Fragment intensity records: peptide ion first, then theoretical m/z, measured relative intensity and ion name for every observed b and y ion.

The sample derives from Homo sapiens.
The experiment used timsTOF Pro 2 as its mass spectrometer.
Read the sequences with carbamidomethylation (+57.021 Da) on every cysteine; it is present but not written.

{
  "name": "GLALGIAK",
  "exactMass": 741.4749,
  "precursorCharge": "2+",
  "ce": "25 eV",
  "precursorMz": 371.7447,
  "data": [[218.150, 13, "y2"], [242.150, 20, "b3"], [331.234, 19, "y3"], [355.234, 12, "b4"], [388.255, 13, "y4"], [501.340, 30, "y5"], [572.377, 100, "y6"]]
}

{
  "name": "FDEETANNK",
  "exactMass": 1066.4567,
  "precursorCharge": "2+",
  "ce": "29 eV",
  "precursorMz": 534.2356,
  "data": [[261.156, 18, "y2"], [263.103, 21, "b2"], [375.199, 31, "y3"], [392.145, 34, "b3"], [446.236, 44, "y4"], [521.188, 11, "b4"], [547.283, 77, "y5"], [622.235, 17, "b5"], [676.326, 18, "y6"], [805.369, 83, "y7"], [920.396, 100, "y8"]]
}

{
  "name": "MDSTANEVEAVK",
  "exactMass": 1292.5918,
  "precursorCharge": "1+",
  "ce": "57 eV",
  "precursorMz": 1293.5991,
  "data": [[246.181, 27, "y2"], [446.261, 63, "y4"], [506.192, 87, "b5"], [545.329, 48, "y5"], [620.234, 100, "b6"], [674.372, 56, "y6"], [749.277, 41, "b7"], [788.415, 76, "y7"], [848.345, 49, "b8"], [859.452, 13, "y8"], [960.500, 52, "y9"], [977.388, 62, "b9"], [1047.532, 30, "y10"], [1048.425, 49, "b10"], [1147.494, 15, "b11"]]
}

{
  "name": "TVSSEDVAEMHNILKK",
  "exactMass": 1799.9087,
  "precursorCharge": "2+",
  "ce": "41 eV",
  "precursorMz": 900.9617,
  "data": [[615.419, 14, "y5"], [619.257, 100, "b6"], [752.478, 78, "y6"], [789.362, 75, "b8"], [918.405, 14, "b9"], [1012.561, 84, "y8"], [1083.598, 67, "y9"], [1297.693, 68, "y11"], [1300.547, 42, "b12"]]
}

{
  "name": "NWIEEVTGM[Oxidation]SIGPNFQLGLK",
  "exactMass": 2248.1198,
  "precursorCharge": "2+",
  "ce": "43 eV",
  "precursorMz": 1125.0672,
  "data": [[317.218, 62, "y3"], [414.214, 61, "b3"], [430.302, 47, "y4"], [543.256, 48, "b4"], [558.361, 100, "y5"], [672.299, 49, "b5"], [771.367, 12, "b6"], [872.415, 56, "b7"], [916.525, 37, "y8"], [973.547, 62, "y9"], [1076.472, 11, "b9"], [1086.631, 54, "y10"], [1163.504, 84, "b10"], [1276.588, 29, "b11"], [1320.698, 29, "y12"], [1377.719, 11, "y13"], [1544.705, 36, "b14"]]
}

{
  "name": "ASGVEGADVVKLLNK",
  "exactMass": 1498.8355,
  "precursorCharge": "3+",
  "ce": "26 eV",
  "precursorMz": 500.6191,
  "data": [[315.166, 26, "b4"], [374.240, 13, "y3"], [487.324, 15, "y4"], [501.230, 26, "b6"], [528.824, 25, "y10 2+"], [593.346, 100, "y11 2+"], [615.419, 62, "y5"], [642.880, 19, "y12 2+"], [671.390, 30, "y13 2+"], [677.372, 35, "b14 2+"], [714.487, 26, "y6"], [714.906, 30, "y14 2+"], [786.363, 9, "b9"], [813.556, 16, "y7"], [928.583, 7, "y8"], [999.620, 20, "y9"], [1056.641, 11, "y10"], [1185.684, 13, "y11"]]
}

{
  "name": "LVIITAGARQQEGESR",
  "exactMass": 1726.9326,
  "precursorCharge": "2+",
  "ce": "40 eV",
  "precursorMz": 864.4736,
  "data": [[262.151, 100, "y2"], [448.215, 66, "y4"], [577.258, 30, "y5"], [739.471, 43, "b8"], [989.476, 54, "y8"], [1280.732, 39, "b12"]]
}

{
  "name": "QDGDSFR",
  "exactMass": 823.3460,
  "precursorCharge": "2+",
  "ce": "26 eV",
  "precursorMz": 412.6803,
  "data": [[322.187, 18, "y2"], [409.219, 100, "y3"], [524.246, 47, "y4"], [581.268, 54, "y5"], [650.242, 6, "b6"], [696.295, 60, "y6"]]
}

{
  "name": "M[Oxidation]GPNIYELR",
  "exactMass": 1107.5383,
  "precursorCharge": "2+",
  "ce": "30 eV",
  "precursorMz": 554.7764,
  "data": [[288.203, 47, "y2"], [302.117, 20, "b3"], [416.160, 38, "b4"], [417.246, 26, "y3"], [529.244, 26, "b5"], [580.309, 100, "y4"], [692.307, 26, "b6"], [693.393, 77, "y5"], [807.436, 85, "y6"], [821.350, 28, "b7"], [904.489, 57, "y7"], [934.434, 46, "b8"], [961.510, 38, "y8"]]
}

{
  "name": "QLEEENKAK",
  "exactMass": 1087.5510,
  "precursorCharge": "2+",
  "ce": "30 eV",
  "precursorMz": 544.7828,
  "data": [[346.245, 23, "y3"], [460.288, 19, "y4"], [500.235, 35, "b4"], [589.330, 19, "y5"], [718.373, 60, "y6"], [847.416, 100, "y7"], [871.416, 23, "b7"], [942.453, 26, "b8"], [960.500, 22, "y8"]]
}

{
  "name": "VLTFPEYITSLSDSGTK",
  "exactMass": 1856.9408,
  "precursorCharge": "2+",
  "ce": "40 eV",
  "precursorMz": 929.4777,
  "data": [[314.207, 72, "b3"], [461.276, 78, "b4"], [558.329, 72, "b5"], [594.273, 100, "y6"], [687.371, 71, "b6"], [707.357, 97, "y7"], [794.389, 34, "y8"], [895.437, 82, "y9"], [1008.521, 37, "y10"], [1397.679, 60, "y13"]]
}

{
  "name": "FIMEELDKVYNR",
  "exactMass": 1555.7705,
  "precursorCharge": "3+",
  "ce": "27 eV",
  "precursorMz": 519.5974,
  "data": [[261.160, 15, "b2"], [452.225, 24, "y3"], [454.253, 28, "y7 2+"], [518.775, 25, "y8 2+"], [521.243, 3, "b4"], [551.294, 18, "y4"], [583.296, 18, "y9 2+"], [648.816, 100, "y10 2+"], [650.285, 12, "b5"], [679.389, 15, "y5"], [705.358, 42, "y11 2+"], [794.416, 58, "y6"], [878.396, 6, "b7"], [907.500, 21, "y7"], [1006.491, 5, "b8"], [1036.542, 17, "y8"], [1165.585, 5, "y9"]]
}